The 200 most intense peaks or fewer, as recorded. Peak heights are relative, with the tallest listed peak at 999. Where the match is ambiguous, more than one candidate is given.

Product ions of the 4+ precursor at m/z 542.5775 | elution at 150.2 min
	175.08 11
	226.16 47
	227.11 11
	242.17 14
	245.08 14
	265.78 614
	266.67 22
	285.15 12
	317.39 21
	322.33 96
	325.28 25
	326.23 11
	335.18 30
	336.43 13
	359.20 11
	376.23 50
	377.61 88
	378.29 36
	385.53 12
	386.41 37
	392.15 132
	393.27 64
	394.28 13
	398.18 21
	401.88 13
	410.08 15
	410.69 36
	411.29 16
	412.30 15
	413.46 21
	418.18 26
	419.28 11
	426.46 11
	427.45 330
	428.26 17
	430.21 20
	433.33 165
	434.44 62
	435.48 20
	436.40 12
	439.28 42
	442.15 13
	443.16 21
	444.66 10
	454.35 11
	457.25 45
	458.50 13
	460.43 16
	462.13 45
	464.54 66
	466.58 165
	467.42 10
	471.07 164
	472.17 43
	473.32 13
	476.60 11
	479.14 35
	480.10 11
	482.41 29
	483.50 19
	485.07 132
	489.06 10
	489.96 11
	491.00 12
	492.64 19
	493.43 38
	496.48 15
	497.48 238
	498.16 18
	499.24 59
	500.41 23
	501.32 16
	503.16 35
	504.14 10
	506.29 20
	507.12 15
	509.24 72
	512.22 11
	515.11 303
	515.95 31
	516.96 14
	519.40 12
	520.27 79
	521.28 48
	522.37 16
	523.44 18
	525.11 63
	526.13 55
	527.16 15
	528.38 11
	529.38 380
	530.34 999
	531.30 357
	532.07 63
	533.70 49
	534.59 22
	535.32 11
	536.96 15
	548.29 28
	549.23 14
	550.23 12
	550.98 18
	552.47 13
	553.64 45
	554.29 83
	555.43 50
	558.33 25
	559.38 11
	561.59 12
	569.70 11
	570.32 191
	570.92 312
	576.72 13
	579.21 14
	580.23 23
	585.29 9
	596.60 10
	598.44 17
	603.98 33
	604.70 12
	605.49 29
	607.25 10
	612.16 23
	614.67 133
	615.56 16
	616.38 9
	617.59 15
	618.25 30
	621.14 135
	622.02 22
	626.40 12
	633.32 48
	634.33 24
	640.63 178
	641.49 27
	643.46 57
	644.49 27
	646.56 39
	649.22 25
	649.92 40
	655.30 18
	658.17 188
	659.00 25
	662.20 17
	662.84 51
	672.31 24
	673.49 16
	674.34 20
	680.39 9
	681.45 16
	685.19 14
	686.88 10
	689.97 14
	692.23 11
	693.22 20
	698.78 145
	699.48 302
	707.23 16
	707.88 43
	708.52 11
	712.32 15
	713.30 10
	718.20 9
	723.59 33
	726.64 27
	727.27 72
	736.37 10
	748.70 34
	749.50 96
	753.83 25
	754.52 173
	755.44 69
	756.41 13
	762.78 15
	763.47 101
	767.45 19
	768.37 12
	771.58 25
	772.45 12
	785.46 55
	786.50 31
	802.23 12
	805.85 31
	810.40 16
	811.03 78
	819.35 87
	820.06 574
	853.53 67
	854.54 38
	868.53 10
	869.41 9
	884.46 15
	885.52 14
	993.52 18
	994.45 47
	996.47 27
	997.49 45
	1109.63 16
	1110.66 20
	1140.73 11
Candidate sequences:
* (tmt)-SLVPQVSQATGVQLPGK(tmt) [99%]
Modified residues: a TMT 6/10/11-plex tag on the N-terminus and a TMT 6/10/11-plex tag on K17
Explained intensity: 47%
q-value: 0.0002
Protein: E1A-binding protein p400 (EP400, Q96L91)
Protein positions: 2728-2744
Order not fixed by the main ion series: S1-L2, P4-V6, Q8-A9, G11-Q13
Peak annotations:
y3 2+: 265.78
y4 2+: 322.33
y1: 376.23
b6 2+: 427.45
b2: 430.21
y2: 433.33
y2 isotope: 434.44
b7 2+: 471.07
y8 2+: 515.11
b3: 529.38
y3: 530.34
y3 isotope: 531.30
b9 2+: 570.32
y10 2+: 614.67
b10 2+: 621.14
b11-H2O 2+: 640.63
y4: 643.46
y4 isotope: 644.49
y11 2+: 658.17
b12 2+ or y12-H2O 2+: 698.78
b14 2+: 819.35
y14 2+: 820.06

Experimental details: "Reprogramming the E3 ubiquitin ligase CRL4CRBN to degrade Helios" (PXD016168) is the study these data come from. Taxon: Homo sapiens. Conditions of this sample: run type: fraction series; strain: Jurkat; material: cells; health: T-cell acute lymphoblastic leukemia cell line; time: 4 hours; tmt channels: vehicle (DMSO) x3, ALV1 1 µM, ALV2 1 µM; fraction: 7. The digest was prepared with trypsin. Fragmentation was carried out by CID, with Orbitrap Fusion Lumos as the instrument. Fragments were measured at unit resolution, so match them within 0.5 m/z.